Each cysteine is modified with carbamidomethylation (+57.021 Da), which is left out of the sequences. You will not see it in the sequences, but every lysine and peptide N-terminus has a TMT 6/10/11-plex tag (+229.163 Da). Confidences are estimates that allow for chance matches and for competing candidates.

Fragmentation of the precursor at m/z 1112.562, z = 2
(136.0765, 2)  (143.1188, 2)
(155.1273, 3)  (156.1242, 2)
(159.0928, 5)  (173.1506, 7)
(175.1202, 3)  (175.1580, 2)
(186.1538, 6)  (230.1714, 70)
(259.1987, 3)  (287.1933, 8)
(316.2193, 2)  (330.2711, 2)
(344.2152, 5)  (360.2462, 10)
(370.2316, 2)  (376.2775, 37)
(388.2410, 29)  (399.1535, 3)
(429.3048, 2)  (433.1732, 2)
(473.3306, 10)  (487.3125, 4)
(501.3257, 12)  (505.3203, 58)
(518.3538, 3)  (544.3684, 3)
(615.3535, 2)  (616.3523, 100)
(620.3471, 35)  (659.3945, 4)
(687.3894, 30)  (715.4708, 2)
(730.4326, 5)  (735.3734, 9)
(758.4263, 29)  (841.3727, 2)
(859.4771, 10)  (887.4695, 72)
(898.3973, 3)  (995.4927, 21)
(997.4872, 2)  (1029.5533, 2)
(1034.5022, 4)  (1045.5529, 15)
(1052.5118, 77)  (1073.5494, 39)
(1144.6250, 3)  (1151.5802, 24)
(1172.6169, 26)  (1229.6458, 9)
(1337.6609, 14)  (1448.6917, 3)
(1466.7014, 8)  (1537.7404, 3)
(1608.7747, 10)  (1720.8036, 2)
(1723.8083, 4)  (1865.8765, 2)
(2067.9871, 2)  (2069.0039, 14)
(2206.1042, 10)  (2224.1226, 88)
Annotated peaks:
y1: 376.28
y2: 505.32
y3: 620.35
y4: 735.37
y6: 995.49
y7: 1052.51
y8: 1151.58
y9: 1337.66
y10: 1466.70
y11: 1537.74
y12: 1608.77
y13: 1723.81
b1: 287.19
b2: 388.24
b3: 501.33
b4: 616.35
b5: 687.39
b6: 758.43
b7: 887.47
b8: 1073.55
b9: 1172.62
b10: 1229.65
y2-H2O: 487.31
y7-H2O: 1034.50
y10-H2O: 1448.69
b2-H2O: 370.23
a1: 259.20
a2: 360.25
a3: 473.33
a5: 659.39
a6: 730.43
a7: 859.48
a8: 1045.55
a9: 1144.63
p: 2224.12
internal-GPYD: 433.17
imm Y: 136.08
imm W: 159.09
whole tag: 230.17
Possible sequences: {"GTIDAAEWVGPYDDEK": "99%"}
PTMs: only the fixed ones; Elemental formula: C94[13C]8H152N20[15N]2O33; Intensity explained: 91%; Backbone bonds with an ion: 14 of 15; From protein: ABC transporter substrate-binding protein (H16_A3688, Q0K5H6); Residues: 225-240; Taxon: Cupriavidus necator; Observed mass: 2223.109 Da; Residues the ladder does not order: P11-Y12

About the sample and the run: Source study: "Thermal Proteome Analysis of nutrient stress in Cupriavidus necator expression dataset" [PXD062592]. The analysed material came from Cupriavidus necator H16. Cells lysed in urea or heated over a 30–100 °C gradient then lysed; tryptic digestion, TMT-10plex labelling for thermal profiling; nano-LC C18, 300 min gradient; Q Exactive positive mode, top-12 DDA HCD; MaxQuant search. Recorded for this sample: strain: H16; material: cells. For digestion, trypsin was used. MS used: Q Exactive. Peaks come from MaxQuant's processed lists, in which most multiply charged fragments are given as 1+.